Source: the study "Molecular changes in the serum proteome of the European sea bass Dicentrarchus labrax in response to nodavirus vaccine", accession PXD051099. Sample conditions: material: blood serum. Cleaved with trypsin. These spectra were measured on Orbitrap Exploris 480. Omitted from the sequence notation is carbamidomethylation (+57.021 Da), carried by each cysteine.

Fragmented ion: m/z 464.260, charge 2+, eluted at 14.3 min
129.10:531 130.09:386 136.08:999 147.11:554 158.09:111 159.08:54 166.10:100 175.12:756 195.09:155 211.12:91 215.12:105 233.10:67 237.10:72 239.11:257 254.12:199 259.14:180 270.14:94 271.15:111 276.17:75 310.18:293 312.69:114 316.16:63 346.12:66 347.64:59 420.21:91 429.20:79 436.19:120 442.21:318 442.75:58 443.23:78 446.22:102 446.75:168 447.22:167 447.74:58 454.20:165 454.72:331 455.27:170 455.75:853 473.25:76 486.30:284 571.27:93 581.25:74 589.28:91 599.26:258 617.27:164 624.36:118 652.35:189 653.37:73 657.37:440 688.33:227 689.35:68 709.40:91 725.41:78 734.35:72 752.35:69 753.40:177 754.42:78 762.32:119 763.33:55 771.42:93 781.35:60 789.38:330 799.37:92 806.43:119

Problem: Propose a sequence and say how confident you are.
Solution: NRGNPITR, very likely, 95%

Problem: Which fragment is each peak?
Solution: 158.09 is y1-NH3 | 175.12 is y1 | 254.12 is b2-NH3 | 259.14 is y2-NH3 | 270.14 is b5^2 | 271.15 is b2 | 276.17 is y2 | 442.21 is b4 | 455.75 is precursor-NH3^2 | 486.30 is y4 | 624.36 is a6 | 652.35 is b6 | 657.37 is y6 | 725.41 is a7 | 753.40 is b7

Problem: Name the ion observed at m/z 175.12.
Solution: m/z 175.12 corresponds to y1, i.e. the last residue (R), charge 1+.